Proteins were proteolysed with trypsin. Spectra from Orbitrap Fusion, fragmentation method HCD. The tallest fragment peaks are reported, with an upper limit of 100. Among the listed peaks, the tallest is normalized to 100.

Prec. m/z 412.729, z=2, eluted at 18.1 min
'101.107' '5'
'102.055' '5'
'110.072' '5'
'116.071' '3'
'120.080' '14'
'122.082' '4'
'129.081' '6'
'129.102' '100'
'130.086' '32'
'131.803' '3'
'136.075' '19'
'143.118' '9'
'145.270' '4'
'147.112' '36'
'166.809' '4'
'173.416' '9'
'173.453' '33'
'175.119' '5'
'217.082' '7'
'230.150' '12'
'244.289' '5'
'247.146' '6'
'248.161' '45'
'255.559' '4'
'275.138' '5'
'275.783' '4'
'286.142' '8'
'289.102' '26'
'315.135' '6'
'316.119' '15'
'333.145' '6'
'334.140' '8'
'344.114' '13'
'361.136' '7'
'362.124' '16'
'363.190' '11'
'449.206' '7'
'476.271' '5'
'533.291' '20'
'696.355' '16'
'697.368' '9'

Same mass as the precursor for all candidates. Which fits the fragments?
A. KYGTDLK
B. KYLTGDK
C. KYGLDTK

The answer is C. Compare the matched b and y ions: 4 for A, 3 for B and 6 for C.

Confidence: firm
Peak identities:
y(1)-H2O: 129.102
y(2): 248.161
y(1): 147.112
y(1)-NH3: 130.086
y(5): 533.291
imm. Y: 136.075
y(6): 696.355
y(2)-H2O: 230.150
y(3): 363.190
int GLD: 286.142
b(2)-NH3: 275.138
a(1): 101.107
y(4): 476.271